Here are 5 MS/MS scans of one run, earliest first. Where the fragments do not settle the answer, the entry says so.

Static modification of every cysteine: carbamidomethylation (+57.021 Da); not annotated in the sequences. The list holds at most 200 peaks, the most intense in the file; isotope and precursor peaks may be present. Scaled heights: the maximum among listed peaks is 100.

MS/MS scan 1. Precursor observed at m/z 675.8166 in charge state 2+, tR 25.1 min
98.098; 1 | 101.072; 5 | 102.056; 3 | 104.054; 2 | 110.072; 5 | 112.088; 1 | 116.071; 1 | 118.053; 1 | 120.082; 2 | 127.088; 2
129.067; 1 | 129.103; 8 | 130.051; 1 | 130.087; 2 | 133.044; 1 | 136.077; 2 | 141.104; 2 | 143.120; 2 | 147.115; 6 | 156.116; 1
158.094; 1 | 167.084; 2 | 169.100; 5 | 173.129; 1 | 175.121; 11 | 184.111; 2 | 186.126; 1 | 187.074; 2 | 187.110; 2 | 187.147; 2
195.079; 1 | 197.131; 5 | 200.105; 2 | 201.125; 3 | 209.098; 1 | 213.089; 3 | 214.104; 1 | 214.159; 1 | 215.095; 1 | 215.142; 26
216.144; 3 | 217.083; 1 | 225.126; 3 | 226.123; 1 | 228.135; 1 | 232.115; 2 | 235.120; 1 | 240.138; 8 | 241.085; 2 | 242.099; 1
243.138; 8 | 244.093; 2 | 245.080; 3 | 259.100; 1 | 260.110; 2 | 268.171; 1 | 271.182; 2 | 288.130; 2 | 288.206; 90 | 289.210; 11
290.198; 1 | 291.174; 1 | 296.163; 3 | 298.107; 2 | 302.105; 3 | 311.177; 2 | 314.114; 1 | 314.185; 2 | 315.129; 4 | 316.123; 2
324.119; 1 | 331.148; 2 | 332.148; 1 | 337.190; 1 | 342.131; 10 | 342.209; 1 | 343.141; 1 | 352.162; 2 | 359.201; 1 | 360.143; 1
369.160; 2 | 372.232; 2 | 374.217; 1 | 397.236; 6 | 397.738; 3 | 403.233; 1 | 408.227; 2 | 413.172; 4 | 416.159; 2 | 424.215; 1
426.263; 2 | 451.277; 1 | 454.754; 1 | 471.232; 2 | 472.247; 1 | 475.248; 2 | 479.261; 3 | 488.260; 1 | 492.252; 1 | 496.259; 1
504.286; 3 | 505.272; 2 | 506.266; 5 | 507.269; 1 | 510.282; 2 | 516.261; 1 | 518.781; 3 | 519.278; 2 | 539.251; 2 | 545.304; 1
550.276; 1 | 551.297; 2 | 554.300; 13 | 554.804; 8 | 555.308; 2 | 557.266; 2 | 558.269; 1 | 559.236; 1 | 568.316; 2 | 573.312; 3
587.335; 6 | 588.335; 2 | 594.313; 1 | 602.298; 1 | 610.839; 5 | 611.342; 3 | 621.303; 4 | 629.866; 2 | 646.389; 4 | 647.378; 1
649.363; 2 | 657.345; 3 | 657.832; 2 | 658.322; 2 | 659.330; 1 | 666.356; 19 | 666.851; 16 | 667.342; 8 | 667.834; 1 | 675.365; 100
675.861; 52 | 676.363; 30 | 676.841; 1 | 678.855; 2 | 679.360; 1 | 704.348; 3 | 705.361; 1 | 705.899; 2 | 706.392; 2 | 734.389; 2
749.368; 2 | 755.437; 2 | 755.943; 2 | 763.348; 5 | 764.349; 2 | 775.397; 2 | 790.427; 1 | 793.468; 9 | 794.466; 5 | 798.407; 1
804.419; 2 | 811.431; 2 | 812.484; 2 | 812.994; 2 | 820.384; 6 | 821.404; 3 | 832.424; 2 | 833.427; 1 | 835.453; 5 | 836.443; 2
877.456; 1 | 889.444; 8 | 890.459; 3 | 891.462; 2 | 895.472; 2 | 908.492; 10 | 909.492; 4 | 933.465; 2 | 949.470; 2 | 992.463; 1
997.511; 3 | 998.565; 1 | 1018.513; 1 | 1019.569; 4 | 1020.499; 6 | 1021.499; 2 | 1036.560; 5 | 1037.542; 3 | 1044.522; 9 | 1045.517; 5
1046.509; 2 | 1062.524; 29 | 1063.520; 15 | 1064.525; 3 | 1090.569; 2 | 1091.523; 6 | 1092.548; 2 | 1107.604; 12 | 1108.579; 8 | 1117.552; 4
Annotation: 175.121: y1 +R; 573.312: y5; 775.397: y7 +AM; 832.424: y8 +G; 889.444: y9 +G; 1091.523: y11 +AM; 260.110: b2 +QM; 331.148: b3 +A; 158.094: y1-NH3; 242.099: b2-H2O; 101.072: a1; 232.115: a2; 104.054: immonium M; 112.088: immonium R-NH3; 833.427: y8 M+1
Proposed peptides:
1) QMAMGGAMGINNR: 0.75

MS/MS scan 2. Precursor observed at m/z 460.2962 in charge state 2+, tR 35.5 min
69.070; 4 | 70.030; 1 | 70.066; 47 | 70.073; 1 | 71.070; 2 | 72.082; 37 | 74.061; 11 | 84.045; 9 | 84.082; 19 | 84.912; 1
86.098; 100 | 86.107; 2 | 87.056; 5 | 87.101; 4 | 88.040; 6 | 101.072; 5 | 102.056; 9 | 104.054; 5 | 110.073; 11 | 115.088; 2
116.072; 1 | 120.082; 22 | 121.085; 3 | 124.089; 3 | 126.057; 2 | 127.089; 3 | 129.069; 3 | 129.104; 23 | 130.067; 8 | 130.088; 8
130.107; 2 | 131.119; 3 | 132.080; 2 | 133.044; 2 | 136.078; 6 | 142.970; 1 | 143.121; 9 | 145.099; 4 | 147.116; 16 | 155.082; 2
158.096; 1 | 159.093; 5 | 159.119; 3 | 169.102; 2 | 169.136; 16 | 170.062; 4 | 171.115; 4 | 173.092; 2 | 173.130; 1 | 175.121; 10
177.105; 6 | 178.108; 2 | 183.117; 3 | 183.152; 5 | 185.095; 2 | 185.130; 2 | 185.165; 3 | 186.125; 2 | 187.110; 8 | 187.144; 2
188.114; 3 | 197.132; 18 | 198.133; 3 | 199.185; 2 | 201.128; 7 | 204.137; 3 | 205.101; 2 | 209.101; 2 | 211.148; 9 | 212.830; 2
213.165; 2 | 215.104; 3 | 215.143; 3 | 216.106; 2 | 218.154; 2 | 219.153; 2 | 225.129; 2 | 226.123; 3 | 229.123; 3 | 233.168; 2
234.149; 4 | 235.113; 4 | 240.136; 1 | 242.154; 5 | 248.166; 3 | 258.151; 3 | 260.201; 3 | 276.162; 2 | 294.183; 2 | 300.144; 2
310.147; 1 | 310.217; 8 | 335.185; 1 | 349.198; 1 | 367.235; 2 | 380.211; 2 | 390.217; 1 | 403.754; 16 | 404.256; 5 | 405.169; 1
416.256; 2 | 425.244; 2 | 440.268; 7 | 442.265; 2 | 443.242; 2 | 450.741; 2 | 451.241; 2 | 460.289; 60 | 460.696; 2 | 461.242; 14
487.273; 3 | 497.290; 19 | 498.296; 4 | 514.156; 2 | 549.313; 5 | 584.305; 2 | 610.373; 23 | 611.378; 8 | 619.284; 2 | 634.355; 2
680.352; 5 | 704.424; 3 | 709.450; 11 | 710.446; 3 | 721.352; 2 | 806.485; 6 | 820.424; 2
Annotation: 175.121: y1 +R; 440.268: y4 +PAP; 497.290: y5 +G; 610.373: y6 +L; 709.450: y7 +V; 403.754: y8++ +P; 211.148: b2 +IP; 310.217: b3 +V; 158.096: y1-NH3; 183.152: a2; 127.089: int GP-CO; 143.121: int LG-CO; 155.082: int GP; 169.136: int PV-CO; 171.115: int LG; 197.132: int PV; 226.123: int GPA; 70.066: immonium P; 72.082: immonium V; 86.098: immonium L/I; 71.070: immonium P M+1; 87.101: immonium L/I M+1; 198.133: int PV M+1; 404.256: y8++ M+1; 498.296: y5 M+1; 611.378: y6 M+1
Proposed peptides:
1) IPVLGPAPR: 0.99
Precursor error: +13.9 ppm; Explained intensity: 45%; Species: Homo sapiens; Cleavage: one end was not made by the enzyme

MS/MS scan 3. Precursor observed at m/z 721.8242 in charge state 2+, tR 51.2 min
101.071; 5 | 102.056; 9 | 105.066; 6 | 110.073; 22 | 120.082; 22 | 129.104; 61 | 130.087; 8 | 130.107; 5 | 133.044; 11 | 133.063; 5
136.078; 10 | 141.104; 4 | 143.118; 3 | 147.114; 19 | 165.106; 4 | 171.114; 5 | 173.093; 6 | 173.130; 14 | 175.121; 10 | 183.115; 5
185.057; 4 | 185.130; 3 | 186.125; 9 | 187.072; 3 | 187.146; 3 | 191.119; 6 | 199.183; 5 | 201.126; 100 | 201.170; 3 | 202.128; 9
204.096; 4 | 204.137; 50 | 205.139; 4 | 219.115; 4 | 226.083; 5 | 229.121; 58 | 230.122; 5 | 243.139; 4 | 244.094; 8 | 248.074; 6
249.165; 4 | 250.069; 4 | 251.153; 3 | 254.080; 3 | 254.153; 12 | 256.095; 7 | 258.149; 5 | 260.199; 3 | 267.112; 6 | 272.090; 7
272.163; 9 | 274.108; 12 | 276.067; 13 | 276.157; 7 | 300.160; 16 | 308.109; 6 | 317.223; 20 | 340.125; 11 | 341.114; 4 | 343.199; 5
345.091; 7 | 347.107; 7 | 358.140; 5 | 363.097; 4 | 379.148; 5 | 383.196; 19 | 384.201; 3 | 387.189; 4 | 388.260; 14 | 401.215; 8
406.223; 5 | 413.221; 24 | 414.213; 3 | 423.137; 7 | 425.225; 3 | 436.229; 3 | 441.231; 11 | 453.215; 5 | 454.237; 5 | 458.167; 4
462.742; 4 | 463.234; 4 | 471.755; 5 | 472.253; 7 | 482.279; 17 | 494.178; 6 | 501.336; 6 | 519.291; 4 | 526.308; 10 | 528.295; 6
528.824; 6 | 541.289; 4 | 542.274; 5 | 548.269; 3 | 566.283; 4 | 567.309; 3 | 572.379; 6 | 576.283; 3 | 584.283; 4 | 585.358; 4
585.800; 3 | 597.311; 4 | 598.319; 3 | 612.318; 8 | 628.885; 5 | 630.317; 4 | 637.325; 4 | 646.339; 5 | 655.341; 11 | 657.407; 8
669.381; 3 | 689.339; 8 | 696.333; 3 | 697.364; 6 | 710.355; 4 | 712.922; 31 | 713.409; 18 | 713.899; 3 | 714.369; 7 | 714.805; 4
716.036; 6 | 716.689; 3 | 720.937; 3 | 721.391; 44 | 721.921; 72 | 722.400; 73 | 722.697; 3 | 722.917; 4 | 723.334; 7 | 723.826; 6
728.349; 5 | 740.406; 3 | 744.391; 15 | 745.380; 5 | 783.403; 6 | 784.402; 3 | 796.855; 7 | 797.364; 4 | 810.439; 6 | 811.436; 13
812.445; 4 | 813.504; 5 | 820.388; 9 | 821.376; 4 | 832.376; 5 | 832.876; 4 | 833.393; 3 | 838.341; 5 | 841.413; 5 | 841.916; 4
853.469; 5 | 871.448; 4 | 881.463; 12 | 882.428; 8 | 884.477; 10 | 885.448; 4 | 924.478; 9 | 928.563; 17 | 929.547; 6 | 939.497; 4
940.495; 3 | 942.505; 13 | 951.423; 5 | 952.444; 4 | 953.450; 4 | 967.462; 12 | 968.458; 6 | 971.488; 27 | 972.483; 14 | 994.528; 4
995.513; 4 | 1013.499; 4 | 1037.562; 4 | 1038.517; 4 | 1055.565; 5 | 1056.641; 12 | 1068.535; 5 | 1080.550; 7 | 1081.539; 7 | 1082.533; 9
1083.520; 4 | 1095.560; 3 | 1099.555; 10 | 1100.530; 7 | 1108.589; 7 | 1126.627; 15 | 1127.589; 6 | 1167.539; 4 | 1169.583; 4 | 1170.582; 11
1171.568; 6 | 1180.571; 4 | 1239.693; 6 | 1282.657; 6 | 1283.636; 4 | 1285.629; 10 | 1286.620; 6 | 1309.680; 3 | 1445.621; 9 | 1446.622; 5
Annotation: 147.114: y1 +K; 542.274: y5; 689.339: y6 +F; 820.388: y7 +M; 967.462: y8 +F; 1080.550: y9 +L; 276.067: b2 +DC; 363.097: b3 +S; 129.104: y1-H2O; 130.087: y1-NH3; 345.091: b3-H2O; 248.074: a2; 110.073: immonium H; 120.082: immonium F; 133.044: immonium C(cam); 130.107: y1-H2O M+1; 968.458: y8 M+1
Proposed peptides:
1) DCSLFMFGSHNK: 0.90
Precursor error: +15.2 ppm; Explained intensity: 13%; Species: Homo sapiens; Cleavage: one end was not made by the enzyme

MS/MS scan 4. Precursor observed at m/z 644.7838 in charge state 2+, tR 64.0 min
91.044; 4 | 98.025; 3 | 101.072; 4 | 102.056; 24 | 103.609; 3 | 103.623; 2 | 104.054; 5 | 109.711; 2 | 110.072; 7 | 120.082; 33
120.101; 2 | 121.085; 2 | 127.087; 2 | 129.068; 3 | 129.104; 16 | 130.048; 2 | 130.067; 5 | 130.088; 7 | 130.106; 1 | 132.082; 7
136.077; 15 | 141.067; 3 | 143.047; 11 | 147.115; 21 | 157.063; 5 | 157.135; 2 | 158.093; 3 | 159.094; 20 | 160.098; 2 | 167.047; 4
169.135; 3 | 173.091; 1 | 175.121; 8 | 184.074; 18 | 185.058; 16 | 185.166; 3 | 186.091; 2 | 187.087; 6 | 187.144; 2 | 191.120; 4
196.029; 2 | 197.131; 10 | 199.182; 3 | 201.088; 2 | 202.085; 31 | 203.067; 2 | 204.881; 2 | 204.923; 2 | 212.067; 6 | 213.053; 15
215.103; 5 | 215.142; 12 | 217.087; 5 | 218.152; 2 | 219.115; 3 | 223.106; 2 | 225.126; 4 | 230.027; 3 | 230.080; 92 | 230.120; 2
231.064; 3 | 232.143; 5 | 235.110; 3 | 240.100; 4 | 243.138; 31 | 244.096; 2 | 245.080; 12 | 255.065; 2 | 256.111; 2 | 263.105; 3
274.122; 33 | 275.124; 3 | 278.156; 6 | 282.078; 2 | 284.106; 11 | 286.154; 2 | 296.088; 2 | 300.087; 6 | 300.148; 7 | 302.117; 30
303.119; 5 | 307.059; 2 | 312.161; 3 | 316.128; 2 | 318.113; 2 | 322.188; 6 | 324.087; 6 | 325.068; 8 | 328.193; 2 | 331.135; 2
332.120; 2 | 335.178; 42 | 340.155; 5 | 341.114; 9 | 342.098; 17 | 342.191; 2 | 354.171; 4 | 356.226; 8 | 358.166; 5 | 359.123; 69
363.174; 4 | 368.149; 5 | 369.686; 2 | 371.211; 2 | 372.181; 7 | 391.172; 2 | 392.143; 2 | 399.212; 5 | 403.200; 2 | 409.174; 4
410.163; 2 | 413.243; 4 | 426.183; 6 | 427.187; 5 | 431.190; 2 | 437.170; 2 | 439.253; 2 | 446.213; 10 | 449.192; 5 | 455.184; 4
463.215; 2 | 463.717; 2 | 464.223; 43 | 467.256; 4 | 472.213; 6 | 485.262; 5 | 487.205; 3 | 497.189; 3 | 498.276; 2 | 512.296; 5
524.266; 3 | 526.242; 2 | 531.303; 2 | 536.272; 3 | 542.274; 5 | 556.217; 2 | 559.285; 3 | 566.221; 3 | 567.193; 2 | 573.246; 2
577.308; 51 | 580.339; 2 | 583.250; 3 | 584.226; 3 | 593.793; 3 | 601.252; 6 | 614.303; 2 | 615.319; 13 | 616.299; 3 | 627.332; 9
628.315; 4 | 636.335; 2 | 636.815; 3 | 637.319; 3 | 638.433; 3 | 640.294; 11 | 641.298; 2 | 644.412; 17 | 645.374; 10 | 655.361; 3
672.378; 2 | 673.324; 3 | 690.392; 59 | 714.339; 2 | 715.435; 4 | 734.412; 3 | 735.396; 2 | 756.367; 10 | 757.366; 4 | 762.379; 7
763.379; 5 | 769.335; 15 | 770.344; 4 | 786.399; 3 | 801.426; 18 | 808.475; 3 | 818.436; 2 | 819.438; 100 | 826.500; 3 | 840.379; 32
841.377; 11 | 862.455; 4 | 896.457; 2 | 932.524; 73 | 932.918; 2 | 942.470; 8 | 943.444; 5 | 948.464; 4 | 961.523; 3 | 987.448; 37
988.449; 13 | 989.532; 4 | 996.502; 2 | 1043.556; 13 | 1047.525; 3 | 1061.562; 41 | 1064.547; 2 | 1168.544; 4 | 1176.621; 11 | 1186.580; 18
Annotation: 175.121: y1 +R; 232.143: y2 +G; 640.294: y5 +NYM; 769.335: y6 +E; 840.379: y7 +A; 987.448: y8 +F; 302.117: b2 +DW; 449.192: b3 +F; 158.093: y1-NH3; 284.106: b2-H2O; 274.122: a2; 102.056: immonium E; 104.054: immonium M; 120.082: immonium F; 136.077: immonium Y; 159.094: immonium W; 121.085: immonium F M+1; 160.098: immonium W M+1; 275.124: a2 M+1; 303.119: b2 M+1; 641.298: y5 M+1; 770.344: y6 M+1; 841.377: y7 M+1; 988.449: y8 M+1
Proposed peptides:
1) DWFAENYMGR: 0.95
Precursor error: +14.6 ppm; Explained intensity: 19%; Species: Homo sapiens; Cleavage: one end was not made by the enzyme

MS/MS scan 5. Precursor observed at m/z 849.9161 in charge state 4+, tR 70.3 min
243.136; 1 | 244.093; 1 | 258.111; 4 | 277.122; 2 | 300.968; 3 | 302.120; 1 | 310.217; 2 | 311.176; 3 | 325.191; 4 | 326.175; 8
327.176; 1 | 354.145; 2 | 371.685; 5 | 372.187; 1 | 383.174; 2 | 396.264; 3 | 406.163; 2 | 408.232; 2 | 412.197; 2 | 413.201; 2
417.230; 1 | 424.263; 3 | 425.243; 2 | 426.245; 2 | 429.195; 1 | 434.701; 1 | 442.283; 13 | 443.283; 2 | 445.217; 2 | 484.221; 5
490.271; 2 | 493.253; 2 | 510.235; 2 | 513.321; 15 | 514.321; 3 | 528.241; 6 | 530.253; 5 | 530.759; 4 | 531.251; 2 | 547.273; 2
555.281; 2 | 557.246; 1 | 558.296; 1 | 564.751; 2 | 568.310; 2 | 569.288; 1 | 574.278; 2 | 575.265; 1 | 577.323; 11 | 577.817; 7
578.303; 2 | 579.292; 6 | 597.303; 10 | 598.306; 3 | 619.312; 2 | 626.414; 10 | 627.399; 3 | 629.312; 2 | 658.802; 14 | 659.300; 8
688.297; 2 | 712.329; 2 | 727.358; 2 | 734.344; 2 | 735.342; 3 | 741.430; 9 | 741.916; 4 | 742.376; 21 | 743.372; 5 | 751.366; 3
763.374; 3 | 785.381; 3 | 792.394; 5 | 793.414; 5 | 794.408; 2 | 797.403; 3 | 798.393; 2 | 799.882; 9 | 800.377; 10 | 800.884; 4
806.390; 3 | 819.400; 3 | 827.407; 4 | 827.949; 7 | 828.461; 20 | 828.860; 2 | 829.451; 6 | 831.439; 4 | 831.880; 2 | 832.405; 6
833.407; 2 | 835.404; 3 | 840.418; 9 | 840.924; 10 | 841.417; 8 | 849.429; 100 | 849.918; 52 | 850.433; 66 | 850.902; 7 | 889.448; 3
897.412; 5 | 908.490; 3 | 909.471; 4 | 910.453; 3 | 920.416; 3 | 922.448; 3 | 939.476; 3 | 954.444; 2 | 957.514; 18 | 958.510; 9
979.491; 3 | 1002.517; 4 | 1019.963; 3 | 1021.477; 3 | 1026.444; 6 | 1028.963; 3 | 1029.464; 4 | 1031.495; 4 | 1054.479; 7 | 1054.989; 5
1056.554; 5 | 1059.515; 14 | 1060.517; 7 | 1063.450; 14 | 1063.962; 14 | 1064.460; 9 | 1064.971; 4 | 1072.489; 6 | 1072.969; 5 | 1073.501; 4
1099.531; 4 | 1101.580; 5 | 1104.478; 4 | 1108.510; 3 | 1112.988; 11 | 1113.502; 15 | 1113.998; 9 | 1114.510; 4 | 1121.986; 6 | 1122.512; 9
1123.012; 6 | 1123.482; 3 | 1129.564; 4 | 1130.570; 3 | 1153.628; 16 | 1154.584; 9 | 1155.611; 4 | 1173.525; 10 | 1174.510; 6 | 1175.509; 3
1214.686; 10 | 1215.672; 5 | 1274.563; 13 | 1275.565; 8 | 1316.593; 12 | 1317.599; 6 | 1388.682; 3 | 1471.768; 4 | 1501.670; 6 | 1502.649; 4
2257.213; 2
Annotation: 442.283: y4; 513.321: y5 +A; 626.414: y6 +I; 741.430: y7 +D; 828.461: y8 +S; 957.514: y9 +E; 1056.554: y10 +V; 1153.628: y11 +P; 577.323: y11++; 1173.525: y22++; 383.174: b4; 484.221: b5 +T; 597.303: b6 +L; 793.414: b8 +PV; 922.448: b9 +E; 1108.510: b11 +Q[Deamidated]G; 920.416: b17++; 1072.969: b20++ +SMS; 1122.512: b21++ +V; 939.476: y9-H2O; 568.310: y11-H2O++; 727.358: y14-NH3++; 579.292: b6-H2O; 310.217: int LPV; 326.175: int PVE; 425.243: int VPVE; 327.176: int PVE M+1; 443.283: y4 M+1; 514.321: y5 M+1; 598.306: b6 M+1; 958.510: y9 M+1; 1123.012: b21++ M+1
Proposed peptides:
1) SGTHTLPVEQ[Deamidated]GDM[Oxidation]QGHFSMSVPVESDIAPVAR: 0.30
2) SGTHTLPVEQGDM[Oxidation]QGHFSMSVPVESDIAPVAR selected as M+1: 0.30
3) SGTHTLPVEQGDM[Oxidation]Q[Deamidated]GHFSMSVPVESDIAPVAR: 0.25
4) SGTHTLPVEQ[Deamidated]GDMQGHFSM[Oxidation]SVPVESDIAPVAR: 0.05
Species: Bos taurus

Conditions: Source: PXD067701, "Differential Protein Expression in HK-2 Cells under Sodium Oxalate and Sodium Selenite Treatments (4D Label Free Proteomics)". Sampled organism(s): Homo sapiens. Experimental condition: strain: HK-2; material: cells; treatment: sodium oxalate. Proteins were cut into peptides with trypsin. Mass spectrometer: Q Exactive. Fragmentation method: HCD.